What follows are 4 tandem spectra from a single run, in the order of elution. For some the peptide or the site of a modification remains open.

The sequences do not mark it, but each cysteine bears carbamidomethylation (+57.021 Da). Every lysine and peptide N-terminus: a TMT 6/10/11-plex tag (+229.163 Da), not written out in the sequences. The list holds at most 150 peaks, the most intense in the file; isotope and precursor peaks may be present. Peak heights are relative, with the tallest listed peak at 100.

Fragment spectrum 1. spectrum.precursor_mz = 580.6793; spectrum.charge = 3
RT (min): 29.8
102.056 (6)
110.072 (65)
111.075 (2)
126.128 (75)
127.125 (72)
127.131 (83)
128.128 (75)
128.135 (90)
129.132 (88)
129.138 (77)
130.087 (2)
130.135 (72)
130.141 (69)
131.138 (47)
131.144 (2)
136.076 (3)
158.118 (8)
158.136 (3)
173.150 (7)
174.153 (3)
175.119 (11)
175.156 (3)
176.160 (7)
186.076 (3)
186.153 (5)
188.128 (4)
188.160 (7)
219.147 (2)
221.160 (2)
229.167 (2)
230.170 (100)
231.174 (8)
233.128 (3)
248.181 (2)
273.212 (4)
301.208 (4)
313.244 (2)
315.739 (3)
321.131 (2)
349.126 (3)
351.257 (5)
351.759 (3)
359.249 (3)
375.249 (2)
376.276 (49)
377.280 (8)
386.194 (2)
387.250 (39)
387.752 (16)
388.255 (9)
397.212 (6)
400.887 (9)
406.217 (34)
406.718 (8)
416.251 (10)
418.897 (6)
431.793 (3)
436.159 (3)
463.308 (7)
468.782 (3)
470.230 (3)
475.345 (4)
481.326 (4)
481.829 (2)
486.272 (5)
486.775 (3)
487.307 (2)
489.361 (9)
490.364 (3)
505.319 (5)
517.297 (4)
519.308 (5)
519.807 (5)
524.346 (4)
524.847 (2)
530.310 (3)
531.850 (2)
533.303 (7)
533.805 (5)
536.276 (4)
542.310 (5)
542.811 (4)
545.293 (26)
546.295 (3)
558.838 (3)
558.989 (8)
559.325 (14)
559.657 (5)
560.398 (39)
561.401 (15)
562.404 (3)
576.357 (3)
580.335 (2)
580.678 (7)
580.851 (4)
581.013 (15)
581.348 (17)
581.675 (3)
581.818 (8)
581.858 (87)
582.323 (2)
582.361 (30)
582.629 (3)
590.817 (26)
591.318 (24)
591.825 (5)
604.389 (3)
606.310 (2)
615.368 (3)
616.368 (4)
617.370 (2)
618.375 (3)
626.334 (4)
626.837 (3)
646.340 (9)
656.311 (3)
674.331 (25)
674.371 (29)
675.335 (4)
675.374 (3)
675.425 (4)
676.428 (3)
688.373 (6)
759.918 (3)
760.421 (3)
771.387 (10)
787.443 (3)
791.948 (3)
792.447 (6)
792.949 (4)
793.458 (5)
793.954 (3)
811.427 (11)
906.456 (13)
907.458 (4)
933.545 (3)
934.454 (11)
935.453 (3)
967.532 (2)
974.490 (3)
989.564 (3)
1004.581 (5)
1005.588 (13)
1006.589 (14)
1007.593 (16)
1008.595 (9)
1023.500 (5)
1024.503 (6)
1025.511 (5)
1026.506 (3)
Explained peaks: y1 at 376.28 | y2 at 489.36 | y3 at 560.40 | y4 at 675.43 | y6 at 967.53 | b1 at 301.21 | b3++ at 387.25 | b4++ at 468.78 | b5++ at 533.30 | b6++ at 590.82 | b7++ at 626.33 | y1-NH3 at 359.25 | y5-NH3 at 787.44 | b8-NH3++ at 674.37 | a1 at 273.21 | prec+++ at 580.68 | E immonium at 102.06 | Y immonium at 136.08 | tag ion at 230.17 | reporter at 126.13 | reporter at 127.13 | reporter at 127.13 | reporter at 128.13 | reporter at 128.14 | reporter at 129.13 | reporter at 129.14 | reporter at 130.14 | reporter at 130.14 | reporter at 131.14 | reporter at 131.14 | tag ion isotope at 231.17 | y1 isotope at 377.28 | b3++ isotope at 387.75 | b3++ 2nd isotope at 388.26 | y2 isotope at 490.36 | b5++ isotope at 533.81 | y3 isotope at 561.40 | y3 2nd isotope at 562.40 | b6++ isotope at 591.32 | b6++ 2nd isotope at 591.83 | b7++ isotope at 626.84 | y4 isotope at 676.43
Proposed peptides: {"AKDYEN(deam)AIK": "99%"}

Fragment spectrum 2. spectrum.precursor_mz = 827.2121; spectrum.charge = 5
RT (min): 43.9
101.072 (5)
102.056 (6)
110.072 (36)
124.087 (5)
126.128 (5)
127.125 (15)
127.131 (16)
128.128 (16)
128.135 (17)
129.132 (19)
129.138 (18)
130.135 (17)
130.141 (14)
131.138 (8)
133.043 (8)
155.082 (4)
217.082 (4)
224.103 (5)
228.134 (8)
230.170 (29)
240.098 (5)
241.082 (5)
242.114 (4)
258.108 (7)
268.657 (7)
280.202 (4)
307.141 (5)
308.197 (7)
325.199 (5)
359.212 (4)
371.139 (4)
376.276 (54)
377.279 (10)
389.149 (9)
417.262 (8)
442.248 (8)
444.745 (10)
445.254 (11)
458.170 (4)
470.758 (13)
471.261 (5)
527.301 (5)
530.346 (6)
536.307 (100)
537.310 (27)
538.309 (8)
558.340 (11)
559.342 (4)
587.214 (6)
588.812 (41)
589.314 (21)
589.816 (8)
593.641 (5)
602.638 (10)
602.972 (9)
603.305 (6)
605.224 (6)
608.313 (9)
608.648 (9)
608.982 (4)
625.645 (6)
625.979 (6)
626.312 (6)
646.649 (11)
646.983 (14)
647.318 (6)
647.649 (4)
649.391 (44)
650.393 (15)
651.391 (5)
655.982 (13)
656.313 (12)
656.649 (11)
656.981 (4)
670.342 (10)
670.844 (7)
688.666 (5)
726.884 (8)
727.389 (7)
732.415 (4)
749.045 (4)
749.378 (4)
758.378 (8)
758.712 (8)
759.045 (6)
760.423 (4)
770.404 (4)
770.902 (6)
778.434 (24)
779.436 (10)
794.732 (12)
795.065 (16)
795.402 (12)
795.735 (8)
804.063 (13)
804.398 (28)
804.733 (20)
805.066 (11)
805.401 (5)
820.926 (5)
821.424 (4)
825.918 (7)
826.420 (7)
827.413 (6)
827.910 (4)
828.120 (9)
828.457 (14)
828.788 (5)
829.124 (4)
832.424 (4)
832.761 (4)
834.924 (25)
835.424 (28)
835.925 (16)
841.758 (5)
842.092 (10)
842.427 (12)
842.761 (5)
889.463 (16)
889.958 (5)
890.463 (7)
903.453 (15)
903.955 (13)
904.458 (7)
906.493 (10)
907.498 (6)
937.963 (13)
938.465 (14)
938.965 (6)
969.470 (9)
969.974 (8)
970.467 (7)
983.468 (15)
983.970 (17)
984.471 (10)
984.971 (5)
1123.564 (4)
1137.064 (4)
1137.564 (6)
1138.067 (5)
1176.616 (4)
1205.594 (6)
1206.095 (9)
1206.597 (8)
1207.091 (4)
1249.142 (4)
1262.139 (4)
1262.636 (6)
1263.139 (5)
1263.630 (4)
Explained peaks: y1 at 376.28 | y2 at 536.31 | y2++ at 268.66 | y3 at 649.39 | y3++ at 325.20 | y4 at 778.43 | y5 at 906.49 | b1 at 359.21 | b6 at 1176.62 | b6++ at 588.81 | b7++ at 670.34 | b8++ at 726.88 | b9++ at 770.40 | b10++ at 834.92 | b11++ at 903.45 | b11+++ at 602.64 | b12++ at 983.47 | b12+++ at 655.98 | b15++ at 1137.06 | b15+++ at 758.38 | b16++ at 1205.59 | b16+++ at 804.06 | b17++ at 1262.14 | b17+++ at 841.76 | y4-H2O at 760.42 | y5-NH3 at 889.46 | y5-H2O++ at 444.75 | SE internal at 217.08 | VQ internal at 228.13 | QE-H2O internal at 240.10 | QE internal at 258.11 | PPL internal at 308.20 | P(ox)GSM internal at 389.15 | PPLH internal at 445.25 | PPLHI internal at 558.34 | P(ox)GSMSE internal at 605.22 | Q immonium at 101.07 | E immonium at 102.06 | H immonium at 110.07 | C(cam) immonium at 133.04 | tag ion at 230.17 | reporter at 126.13 | reporter at 127.13 | reporter at 127.13 | reporter at 128.13 | reporter at 128.14 | reporter at 129.13 | reporter at 129.14 | reporter at 130.14 | reporter at 130.14 | reporter at 131.14 | y1 isotope at 377.28 | y2 isotope at 537.31 | y2 2nd isotope at 538.31 | PPLHI internal isotope at 559.34 | b6++ isotope at 589.31 | b6++ 2nd isotope at 589.82 | b11+++ isotope at 602.97 | b11+++ 2nd isotope at 603.31 | y3 isotope at 650.39 | y3 2nd isotope at 651.39 | b12+++ isotope at 656.31 | b12+++ 2nd isotope at 656.65 | b12+++ 3rd isotope at 656.98 | b7++ isotope at 670.84 | b8++ isotope at 727.39 | b15+++ isotope at 758.71 | b15+++ 2nd isotope at 759.05 | b9++ isotope at 770.90 | y4 isotope at 779.44 | b16+++ isotope at 804.40 | b16+++ 2nd isotope at 804.73 | b16+++ 3rd isotope at 805.07 | b10++ isotope at 835.42 | b10++ 2nd isotope at 835.93 | b17+++ isotope at 842.09 | b17+++ 2nd isotope at 842.43 | b17+++ 3rd isotope at 842.76 | y5-NH3 isotope at 890.46 | b11++ isotope at 903.96 | b11++ 2nd isotope at 904.46 | y5 isotope at 907.50 | b12++ isotope at 983.97 | b12++ 2nd isotope at 984.47 | b12++ 3rd isotope at 984.97 | b15++ isotope at 1137.56 | b15++ 2nd isotope at 1138.07 | b16++ isotope at 1206.10 | b16++ 2nd isotope at 1206.60 | b16++ 3rd isotope at 1207.09 | b17++ isotope at 1262.64 | b17++ 2nd isotope at 1263.14 | b17++ 3rd isotope at 1263.63
Proposed peptides: {"ESEKEN(deam)YLSEHCPPLHIP(ox)GSMSEVQELCK": "70%", "ESEKEN(deam)YLSEHCPPLHIPGSM(ox)SEVQELCK": "30%"}
The peaks do not settle the modification site.

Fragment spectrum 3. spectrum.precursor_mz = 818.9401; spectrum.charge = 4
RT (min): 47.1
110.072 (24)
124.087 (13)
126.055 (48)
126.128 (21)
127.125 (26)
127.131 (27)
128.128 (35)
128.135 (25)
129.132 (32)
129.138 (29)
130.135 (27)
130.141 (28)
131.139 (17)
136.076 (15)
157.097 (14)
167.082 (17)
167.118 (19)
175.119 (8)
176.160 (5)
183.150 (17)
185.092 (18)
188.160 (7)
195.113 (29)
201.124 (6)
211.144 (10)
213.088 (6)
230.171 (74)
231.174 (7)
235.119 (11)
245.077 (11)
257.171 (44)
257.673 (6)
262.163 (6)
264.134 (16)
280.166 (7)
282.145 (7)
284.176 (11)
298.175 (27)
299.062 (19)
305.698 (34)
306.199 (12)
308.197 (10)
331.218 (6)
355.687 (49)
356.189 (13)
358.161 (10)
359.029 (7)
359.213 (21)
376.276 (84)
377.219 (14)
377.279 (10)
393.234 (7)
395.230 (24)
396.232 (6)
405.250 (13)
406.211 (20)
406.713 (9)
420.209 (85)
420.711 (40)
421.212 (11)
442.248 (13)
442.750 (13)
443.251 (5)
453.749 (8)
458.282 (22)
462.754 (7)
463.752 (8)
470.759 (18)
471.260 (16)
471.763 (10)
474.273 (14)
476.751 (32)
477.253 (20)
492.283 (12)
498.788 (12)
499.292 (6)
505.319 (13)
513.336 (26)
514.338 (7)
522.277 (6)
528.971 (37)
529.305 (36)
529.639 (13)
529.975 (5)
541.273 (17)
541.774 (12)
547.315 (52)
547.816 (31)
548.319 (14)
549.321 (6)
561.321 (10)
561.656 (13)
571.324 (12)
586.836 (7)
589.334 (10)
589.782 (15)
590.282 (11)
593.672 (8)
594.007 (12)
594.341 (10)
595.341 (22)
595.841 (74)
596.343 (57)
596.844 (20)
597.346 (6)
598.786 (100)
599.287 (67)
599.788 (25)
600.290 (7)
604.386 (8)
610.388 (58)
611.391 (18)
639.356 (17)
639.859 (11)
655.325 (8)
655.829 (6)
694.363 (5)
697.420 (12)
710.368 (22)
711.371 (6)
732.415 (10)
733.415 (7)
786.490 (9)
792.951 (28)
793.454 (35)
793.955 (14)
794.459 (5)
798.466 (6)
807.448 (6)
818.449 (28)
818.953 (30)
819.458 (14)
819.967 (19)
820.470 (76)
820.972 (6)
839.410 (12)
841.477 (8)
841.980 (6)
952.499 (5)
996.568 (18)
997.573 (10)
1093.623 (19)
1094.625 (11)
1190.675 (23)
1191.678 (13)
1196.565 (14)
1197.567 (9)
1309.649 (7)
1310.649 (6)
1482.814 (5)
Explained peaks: y1 at 376.28 | y2 at 513.34 | y2++ at 257.17 | y3 at 610.39 | y3++ at 305.70 | y4 at 697.42 | y5 at 798.47 | y7 at 996.57 | y7++ at 498.79 | y8 at 1093.62 | y8++ at 547.32 | y9 at 1190.68 | y9++ at 595.84 | y10++ at 639.36 | y13++ at 792.95 | y13+++ at 528.97 | y14++ at 841.48 | y14+++ at 561.32 | y15+++ at 593.67 | b1 at 359.21 | b2 at 458.28 | b3 at 595.34 | b3++ at 298.18 | b4 at 710.37 | b4++ at 355.69 | b5 at 839.41 | b5++ at 420.21 | b6 at 952.50 | b6++ at 476.75 | b7++ at 541.27 | b8 at 1196.57 | b8++ at 598.79 | b9 at 1309.65 | b9++ at 655.33 | y9-H2O++ at 586.84 | b8-H2O++ at 589.78 | a1 at 331.22 | PS-CO internal at 157.10 | PS-H2O internal at 167.08 | PP-CO internal at 167.12 | LP-CO internal at 183.15 | PS internal at 185.09 | PP internal at 195.11 | LS internal at 201.12 | LP internal at 211.14 | PH internal at 235.12 | DE internal at 245.08 | PSP-H2O internal at 264.13 | PSP internal at 282.15 | PPL internal at 308.20 | DEL internal at 358.16 | LPSP internal at 395.23 | PPPL internal at 405.25 | PPPLS internal at 492.28 | PPPPLS internal at 589.33 | H immonium at 110.07 | tag ion at 230.17 | reporter at 126.13 | reporter at 127.13 | reporter at 127.13 | reporter at 128.13 | reporter at 128.14 | reporter at 129.13 | reporter at 129.14 | reporter at 130.14 | reporter at 130.14 | reporter at 131.14 | tag ion isotope at 231.17 | y2++ isotope at 257.67 | y3++ isotope at 306.20 | b4++ isotope at 356.19 | y1 isotope at 377.28 | LPSP internal isotope at 396.23 | b5++ isotope at 420.71 | b5++ 2nd isotope at 421.21 | b6++ isotope at 477.25 | y7++ isotope at 499.29 | y2 isotope at 514.34 | y13+++ isotope at 529.31 | y13+++ 2nd isotope at 529.64 | y13+++ 3rd isotope at 529.98 | b7++ isotope at 541.77 | y8++ isotope at 547.82 | y8++ 2nd isotope at 548.32 | y14+++ isotope at 561.66 | b8-H2O++ isotope at 590.28 | y15+++ isotope at 594.01 | y15+++ 2nd isotope at 594.34 | y9++ isotope at 596.34 | y9++ 2nd isotope at 596.84 | y9++ 3rd isotope at 597.35 | b8++ isotope at 599.29 | b8++ 2nd isotope at 599.79 | b8++ 3rd isotope at 600.29 | y3 isotope at 611.39 | y10++ isotope at 639.86 | b9++ isotope at 655.83 | b4 isotope at 711.37 | y13++ isotope at 793.45 | y13++ 2nd isotope at 793.96 | y13++ 3rd isotope at 794.46 | y14++ isotope at 841.98 | y7 isotope at 997.57 | y8 isotope at 1094.63 | y9 isotope at 1191.68 | b8 isotope at 1197.57 | b9 isotope at 1310.65
Proposed peptides: {"EVHDELEDLPSPPPPLSPPPTTSPHK picked at isotope +1": "99%"}

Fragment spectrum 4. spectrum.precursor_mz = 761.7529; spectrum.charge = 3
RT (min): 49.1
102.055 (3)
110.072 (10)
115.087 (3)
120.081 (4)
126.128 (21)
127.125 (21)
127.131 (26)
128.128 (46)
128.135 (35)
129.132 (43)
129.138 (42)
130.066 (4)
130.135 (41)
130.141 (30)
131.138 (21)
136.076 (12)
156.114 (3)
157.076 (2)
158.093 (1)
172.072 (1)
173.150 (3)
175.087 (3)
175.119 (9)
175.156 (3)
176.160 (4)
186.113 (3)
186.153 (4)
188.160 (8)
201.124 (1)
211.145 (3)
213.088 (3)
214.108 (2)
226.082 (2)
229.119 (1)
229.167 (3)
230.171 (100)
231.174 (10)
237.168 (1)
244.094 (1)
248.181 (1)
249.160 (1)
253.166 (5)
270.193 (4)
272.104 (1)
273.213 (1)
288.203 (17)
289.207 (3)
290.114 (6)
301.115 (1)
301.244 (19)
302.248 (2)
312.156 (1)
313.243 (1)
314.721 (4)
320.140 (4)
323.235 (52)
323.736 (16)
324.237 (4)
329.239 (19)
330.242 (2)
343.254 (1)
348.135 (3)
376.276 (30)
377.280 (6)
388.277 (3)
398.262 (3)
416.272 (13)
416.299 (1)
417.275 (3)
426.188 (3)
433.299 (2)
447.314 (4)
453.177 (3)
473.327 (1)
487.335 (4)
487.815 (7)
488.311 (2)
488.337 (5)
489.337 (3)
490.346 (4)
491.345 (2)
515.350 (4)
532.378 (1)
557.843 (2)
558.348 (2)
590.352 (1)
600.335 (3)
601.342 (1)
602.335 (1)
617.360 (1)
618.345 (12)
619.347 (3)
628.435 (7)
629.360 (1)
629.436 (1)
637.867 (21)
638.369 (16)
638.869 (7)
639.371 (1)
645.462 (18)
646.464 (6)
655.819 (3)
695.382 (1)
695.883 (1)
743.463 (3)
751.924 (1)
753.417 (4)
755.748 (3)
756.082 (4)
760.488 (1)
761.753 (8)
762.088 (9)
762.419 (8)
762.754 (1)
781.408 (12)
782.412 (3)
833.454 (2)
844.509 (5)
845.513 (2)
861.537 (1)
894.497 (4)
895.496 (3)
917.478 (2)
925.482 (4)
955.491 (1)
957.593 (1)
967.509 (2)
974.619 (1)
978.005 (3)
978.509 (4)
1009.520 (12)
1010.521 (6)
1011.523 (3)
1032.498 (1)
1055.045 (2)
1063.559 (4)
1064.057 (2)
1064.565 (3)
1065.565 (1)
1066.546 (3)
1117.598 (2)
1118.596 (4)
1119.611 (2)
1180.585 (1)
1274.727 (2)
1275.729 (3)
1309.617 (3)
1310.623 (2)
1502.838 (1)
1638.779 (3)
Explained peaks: y1 at 376.28 | y2 at 532.38 | y3 at 645.46 | y3++ at 323.24 | y5 at 861.54 | y6 at 974.62 | y6++ at 487.82 | y9 at 1274.73 | y9++ at 637.87 | y10++ at 695.38 | y11 at 1502.84 | y11++ at 751.92 | y12++ at 833.45 | y14++ at 978.01 | b1 at 329.24 | b2 at 416.27 | b3 at 618.35 | b4 at 781.41 | b5 at 894.50 | b6 at 1009.52 | b7 at 1066.55 | b8 at 1180.59 | b9 at 1309.62 | b12 at 1638.78 | y2-NH3 at 515.35 | y3-NH3 at 628.44 | y3-NH3++ at 314.72 | y4-NH3 at 743.46 | y5-NH3 at 844.51 | y6-NH3 at 957.59 | y9-NH3++ at 629.36 | y13-H2O++ at 925.48 | b2-H2O at 398.26 | b3-H2O at 600.34 | a1 at 301.24 | a2 at 388.28 | a3 at 590.35 | a4 at 753.42 | prec-H2O+++ at 755.75 | prec+++ at 761.75 | GN internal at 172.07 | LD-CO internal at 201.12 | NE-H2O internal at 226.08 | LD internal at 229.12 | NE internal at 244.09 | LR internal at 270.19 | SW(ox)-H2O internal at 272.10 | SW(ox) internal at 290.11 | GNE internal at 301.12 | SW(ox)Y internal at 453.18 | E immonium at 102.06 | Y immonium at 136.08 | tag ion at 230.17 | reporter at 126.13 | reporter at 127.13 | reporter at 127.13 | reporter at 128.13 | reporter at 128.14 | reporter at 129.13 | reporter at 129.14 | reporter at 130.14 | reporter at 130.14 | reporter at 131.14 | tag ion isotope at 231.17 | a1 isotope at 302.25 | y3++ isotope at 323.74 | y3++ 2nd isotope at 324.24 | b1 isotope at 330.24 | y1 isotope at 377.28 | b2 isotope at 417.28 | b3-H2O isotope at 601.34 | b3 isotope at 619.35 | y3-NH3 isotope at 629.44 | y9++ isotope at 638.37 | y9++ 2nd isotope at 638.87 | y9++ 3rd isotope at 639.37 | y3 isotope at 646.46 | y10++ isotope at 695.88 | prec-H2O+++ isotope at 756.08 | prec+++ isotope at 762.09 | prec+++ 2nd isotope at 762.42 | prec+++ 3rd isotope at 762.75 | b4 isotope at 782.41 | y5-NH3 isotope at 845.51 | b5 isotope at 895.50 | y14++ isotope at 978.51 | b6 isotope at 1010.52 | b6 2nd isotope at 1011.52 | y9 isotope at 1275.73 | b9 isotope at 1310.62
Proposed peptides: {"VSW(ox)YLDGNEITDLRK": "90%"}

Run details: The sample derives from Mus musculus. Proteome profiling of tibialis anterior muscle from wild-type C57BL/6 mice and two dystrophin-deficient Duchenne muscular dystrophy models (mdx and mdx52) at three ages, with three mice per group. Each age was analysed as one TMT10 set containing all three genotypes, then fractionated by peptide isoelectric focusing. Digestion protease: trypsin. Run on Q Exactive, fragmented with HCD.